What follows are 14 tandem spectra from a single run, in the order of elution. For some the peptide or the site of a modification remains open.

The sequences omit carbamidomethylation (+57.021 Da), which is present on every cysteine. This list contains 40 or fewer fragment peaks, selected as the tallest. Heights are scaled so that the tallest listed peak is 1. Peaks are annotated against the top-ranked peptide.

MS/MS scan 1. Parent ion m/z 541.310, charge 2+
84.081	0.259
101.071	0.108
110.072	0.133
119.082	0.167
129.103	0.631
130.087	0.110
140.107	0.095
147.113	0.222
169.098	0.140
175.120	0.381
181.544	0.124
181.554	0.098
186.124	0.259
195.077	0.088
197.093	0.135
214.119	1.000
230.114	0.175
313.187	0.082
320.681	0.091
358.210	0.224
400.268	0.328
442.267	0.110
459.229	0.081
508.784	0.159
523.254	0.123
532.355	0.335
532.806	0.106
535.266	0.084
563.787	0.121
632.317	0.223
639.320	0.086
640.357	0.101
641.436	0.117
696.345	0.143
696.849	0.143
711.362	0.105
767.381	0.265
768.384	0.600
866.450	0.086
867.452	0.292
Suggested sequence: no reliable match
Some peaks fit a peptide that may have been co-isolated: VNVGAGSHPNK/2 at m/z 540.28, with y1 147.113, b2 214.119, b3 313.187, y3 358.210, y6 639.320, y8 767.381, y9 866.450

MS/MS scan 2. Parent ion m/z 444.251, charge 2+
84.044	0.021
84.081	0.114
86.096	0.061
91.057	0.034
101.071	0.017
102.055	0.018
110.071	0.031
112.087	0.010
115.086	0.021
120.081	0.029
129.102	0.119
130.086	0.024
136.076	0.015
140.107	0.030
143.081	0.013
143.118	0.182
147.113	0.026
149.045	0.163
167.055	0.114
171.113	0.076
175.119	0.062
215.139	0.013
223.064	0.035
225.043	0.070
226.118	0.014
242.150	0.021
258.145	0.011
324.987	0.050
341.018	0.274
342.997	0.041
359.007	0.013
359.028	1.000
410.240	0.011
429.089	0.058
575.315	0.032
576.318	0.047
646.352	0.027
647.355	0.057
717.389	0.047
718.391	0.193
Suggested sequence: unassigned

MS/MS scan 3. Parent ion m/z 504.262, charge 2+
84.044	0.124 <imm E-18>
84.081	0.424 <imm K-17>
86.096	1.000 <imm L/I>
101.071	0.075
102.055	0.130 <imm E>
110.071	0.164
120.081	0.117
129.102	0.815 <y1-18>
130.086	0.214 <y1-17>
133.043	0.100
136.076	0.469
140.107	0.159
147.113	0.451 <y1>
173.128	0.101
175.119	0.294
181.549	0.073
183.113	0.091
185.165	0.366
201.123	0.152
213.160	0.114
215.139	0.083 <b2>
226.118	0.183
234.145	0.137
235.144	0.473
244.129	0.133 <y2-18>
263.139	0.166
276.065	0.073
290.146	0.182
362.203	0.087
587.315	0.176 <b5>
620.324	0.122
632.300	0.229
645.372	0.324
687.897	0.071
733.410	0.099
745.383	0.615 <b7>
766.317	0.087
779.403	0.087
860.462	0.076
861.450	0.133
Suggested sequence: TLRSEASDK selected as M+1 (prob. 0.20); EVEAQIYR (prob. 0.15)
Different peptides fit this precursor.

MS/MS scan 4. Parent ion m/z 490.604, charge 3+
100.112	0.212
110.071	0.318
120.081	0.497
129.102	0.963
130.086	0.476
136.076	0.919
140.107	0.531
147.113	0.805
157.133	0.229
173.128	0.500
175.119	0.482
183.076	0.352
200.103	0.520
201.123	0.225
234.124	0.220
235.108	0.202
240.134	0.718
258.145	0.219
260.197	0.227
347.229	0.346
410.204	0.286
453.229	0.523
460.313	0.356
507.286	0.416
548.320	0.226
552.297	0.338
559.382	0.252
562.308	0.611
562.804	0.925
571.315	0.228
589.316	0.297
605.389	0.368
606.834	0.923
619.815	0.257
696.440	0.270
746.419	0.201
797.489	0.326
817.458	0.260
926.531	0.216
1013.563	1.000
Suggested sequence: no peptide assigned

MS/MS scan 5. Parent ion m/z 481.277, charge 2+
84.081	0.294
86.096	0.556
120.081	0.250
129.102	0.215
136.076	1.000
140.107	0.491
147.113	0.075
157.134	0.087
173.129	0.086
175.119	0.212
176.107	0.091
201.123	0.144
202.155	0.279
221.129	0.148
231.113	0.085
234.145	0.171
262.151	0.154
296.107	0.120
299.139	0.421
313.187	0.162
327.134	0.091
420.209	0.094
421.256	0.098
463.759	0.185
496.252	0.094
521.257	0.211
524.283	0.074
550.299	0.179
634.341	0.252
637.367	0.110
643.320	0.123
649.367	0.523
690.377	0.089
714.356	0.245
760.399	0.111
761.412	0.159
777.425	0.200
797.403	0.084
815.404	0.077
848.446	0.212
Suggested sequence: unknown

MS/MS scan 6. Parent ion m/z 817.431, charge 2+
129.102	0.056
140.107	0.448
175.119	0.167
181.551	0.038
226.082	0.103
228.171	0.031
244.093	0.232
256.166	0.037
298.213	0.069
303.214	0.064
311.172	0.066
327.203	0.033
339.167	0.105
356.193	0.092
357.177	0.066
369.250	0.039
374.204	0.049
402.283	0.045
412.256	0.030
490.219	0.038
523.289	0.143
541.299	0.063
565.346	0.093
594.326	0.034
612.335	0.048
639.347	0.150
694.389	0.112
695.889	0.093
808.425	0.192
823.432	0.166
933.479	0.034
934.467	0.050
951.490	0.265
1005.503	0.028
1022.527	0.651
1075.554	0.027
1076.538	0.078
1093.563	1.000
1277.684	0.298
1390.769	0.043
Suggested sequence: none found

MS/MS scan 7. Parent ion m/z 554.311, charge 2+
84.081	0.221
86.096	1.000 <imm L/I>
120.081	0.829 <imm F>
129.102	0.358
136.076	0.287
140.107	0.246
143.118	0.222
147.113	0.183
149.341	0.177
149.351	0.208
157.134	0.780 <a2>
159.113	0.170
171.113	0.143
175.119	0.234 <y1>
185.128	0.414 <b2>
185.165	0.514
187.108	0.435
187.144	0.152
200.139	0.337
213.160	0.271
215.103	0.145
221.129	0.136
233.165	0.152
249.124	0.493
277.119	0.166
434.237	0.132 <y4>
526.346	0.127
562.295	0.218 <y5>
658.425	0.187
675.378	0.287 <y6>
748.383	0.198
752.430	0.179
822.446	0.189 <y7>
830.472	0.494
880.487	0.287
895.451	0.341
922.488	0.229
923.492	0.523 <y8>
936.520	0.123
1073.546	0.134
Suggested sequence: AITFLQSATR (prob. 0.95)
Bond coverage: 6 of 9
From protein: Replication factor C subunit 4 (RFC4, P35249)
Residues the ladder does not order: A1-I2, S7-T9

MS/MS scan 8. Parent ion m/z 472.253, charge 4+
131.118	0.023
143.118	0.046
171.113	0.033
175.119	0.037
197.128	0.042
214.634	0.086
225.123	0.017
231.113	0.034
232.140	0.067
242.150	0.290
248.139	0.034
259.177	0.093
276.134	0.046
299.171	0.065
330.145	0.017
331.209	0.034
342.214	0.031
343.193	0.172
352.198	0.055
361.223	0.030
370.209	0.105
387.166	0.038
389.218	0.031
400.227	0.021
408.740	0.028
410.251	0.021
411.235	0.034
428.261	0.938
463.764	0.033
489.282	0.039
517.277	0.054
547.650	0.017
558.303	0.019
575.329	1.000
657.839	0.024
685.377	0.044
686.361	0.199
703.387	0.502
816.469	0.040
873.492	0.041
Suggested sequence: not identified

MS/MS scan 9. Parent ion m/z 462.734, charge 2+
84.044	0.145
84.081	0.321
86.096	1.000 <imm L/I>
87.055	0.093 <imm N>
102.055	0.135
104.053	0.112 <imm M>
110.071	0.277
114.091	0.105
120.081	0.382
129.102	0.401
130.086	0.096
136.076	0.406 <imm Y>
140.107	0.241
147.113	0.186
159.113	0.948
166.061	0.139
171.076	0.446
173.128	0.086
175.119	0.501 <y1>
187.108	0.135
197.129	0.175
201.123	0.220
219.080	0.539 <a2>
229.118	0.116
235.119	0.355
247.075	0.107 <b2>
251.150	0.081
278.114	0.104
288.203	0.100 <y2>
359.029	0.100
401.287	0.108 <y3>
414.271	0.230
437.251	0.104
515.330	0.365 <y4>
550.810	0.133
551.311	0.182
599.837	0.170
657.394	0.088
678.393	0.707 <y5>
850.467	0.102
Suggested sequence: DMYNIIR (prob. 0.85)
Bond coverage: 5 of 6
From protein: Holocytochrome c-type synthase (HCCS, P53701)
Residues the ladder does not order: D1-M2

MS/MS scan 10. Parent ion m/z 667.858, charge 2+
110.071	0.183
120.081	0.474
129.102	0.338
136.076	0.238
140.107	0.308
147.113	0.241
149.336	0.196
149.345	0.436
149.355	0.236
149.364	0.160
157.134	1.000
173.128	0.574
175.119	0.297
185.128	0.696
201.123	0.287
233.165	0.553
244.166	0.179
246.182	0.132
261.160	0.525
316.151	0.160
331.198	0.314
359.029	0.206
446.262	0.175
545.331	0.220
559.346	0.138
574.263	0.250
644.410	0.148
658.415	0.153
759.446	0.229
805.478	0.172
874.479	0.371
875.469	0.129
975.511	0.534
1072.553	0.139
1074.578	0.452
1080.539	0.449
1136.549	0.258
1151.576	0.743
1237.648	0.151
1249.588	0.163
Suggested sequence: no confident match

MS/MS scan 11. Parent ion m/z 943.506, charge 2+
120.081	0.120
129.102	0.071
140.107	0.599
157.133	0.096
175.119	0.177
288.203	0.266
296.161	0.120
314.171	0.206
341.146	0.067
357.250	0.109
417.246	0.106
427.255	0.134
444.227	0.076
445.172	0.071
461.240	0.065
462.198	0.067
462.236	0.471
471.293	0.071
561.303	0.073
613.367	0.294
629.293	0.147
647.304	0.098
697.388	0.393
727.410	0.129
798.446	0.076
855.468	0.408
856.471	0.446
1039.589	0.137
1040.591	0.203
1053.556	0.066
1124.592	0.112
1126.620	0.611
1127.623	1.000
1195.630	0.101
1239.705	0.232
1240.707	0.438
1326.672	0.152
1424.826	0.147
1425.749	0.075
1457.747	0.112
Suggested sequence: unidentified

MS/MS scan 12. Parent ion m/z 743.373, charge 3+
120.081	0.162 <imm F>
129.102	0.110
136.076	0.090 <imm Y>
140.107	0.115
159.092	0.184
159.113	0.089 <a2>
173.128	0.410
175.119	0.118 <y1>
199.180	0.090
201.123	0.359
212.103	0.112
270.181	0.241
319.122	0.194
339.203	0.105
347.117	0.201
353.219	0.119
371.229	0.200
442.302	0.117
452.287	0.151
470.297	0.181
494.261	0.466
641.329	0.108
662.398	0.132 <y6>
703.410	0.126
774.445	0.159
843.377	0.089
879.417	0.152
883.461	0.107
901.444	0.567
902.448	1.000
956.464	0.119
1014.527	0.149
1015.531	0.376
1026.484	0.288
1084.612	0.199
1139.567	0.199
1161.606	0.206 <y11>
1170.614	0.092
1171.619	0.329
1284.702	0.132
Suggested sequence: SVMTEEYKVPDGMVGFIIGR (prob. 0.50)
Probably mixed in: SIIGVIPYFPYSK/2 at m/z 742.41, with b2 201.123, b4 371.229, b5 470.297, y4 494.261, y5 641.329, y7 901.444, y8 1014.527, y10 1170.614

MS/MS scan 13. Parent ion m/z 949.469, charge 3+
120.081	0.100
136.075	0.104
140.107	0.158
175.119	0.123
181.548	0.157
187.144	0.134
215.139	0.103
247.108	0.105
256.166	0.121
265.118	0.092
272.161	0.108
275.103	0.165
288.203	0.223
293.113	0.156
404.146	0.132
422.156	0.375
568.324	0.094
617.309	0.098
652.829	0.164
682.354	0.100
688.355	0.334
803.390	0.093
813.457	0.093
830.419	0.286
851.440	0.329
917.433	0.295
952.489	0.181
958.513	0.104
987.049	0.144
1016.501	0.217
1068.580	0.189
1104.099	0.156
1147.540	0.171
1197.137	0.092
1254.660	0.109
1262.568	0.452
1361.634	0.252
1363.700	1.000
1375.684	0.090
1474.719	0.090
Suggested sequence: none found

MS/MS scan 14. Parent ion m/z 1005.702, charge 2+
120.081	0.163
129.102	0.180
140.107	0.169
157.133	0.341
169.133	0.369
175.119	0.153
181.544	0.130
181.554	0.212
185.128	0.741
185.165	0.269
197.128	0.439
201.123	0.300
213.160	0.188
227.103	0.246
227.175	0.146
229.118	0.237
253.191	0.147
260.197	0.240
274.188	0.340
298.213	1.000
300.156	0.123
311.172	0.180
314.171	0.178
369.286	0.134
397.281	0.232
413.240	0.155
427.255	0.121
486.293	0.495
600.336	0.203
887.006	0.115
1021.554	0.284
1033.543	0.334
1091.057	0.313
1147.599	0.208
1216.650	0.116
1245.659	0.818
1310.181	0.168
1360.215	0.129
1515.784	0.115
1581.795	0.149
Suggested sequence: unassigned

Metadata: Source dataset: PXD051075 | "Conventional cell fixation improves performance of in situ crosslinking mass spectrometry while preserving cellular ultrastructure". The study's record names Escherichia coli and Homo sapiens. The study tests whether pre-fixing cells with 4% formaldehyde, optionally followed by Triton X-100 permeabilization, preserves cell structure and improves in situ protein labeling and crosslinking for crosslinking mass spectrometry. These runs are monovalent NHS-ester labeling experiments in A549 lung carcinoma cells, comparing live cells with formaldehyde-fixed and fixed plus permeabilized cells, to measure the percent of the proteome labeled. Sample conditions: strain: A549; material: cells; treatment: no fixation; dose: 1 mM labeling reagent; time: 30 min labeling; medium: Ham's F-12K with 10% FBS. The protease here was trypsin. Spectra from Orbitrap Eclipse, fragmentation method HCD.